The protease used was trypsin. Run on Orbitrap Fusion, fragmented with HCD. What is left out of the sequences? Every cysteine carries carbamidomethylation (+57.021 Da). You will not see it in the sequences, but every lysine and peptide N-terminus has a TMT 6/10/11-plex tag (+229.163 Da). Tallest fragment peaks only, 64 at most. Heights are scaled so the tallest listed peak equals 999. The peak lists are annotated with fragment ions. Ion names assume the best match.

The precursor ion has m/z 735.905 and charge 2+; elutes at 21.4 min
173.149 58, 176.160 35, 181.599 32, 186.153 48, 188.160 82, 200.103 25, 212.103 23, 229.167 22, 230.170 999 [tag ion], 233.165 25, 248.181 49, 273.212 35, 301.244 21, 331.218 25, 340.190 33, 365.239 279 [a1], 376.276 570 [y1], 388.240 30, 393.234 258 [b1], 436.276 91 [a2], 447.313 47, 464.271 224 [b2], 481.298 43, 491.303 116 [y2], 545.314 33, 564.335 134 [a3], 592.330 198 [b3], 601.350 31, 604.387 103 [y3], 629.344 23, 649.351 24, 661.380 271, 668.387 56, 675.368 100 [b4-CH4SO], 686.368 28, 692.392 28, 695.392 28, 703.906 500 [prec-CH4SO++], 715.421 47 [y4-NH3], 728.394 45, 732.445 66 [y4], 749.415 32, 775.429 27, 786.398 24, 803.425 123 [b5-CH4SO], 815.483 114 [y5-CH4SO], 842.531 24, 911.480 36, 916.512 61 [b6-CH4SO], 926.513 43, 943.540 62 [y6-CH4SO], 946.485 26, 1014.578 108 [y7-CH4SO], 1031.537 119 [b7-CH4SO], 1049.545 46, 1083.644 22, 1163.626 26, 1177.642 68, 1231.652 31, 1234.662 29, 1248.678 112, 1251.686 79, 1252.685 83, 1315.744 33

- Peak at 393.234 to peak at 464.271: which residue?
  The interval measures 71.037 and matches alanine (A), residue mass 71.037.

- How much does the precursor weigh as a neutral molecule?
  1469.795 Da, which is the difference m/z − 1.00728 multiplied by 2.

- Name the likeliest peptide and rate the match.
  YAQM[+15.9949]QLDK [confident, 99%]

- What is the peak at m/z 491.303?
  The signal at m/z 491.303 is annotated y2: the last 2 residues (DK), charge 1+.

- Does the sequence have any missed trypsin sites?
  Zero.

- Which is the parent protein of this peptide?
  Beclin-1 (Becn1, Q91XJ1), residues 254 to 261.